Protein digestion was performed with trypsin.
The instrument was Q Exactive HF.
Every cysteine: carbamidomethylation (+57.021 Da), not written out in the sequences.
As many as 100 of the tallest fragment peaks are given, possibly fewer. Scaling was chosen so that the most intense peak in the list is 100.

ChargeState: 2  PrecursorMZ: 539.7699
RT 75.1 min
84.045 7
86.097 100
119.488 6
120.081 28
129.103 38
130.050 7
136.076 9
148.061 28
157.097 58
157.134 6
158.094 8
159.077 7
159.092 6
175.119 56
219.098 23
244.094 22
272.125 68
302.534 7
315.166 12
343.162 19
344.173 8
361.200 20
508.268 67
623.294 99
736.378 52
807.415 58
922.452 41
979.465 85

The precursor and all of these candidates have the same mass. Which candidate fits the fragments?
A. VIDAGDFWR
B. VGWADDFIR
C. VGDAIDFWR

Best fit: C

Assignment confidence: fairly high, 85%
Alternatives: VGDALDFWR (very low, 10%)
What each peak is, taking the likeliest candidate:
175.119,y1
361.200,y2
508.268,y3
623.294,y4
736.378,y5
807.415,y6
922.452,y7
979.465,y8
157.097,b2
272.125,b3
343.162,b4
158.094,y1-NH3
344.173,y2-NH3
129.103,a2
315.166,a4
244.094,int. GDA
86.097,Imm-L/I
120.081,Imm-F
159.092,Imm-W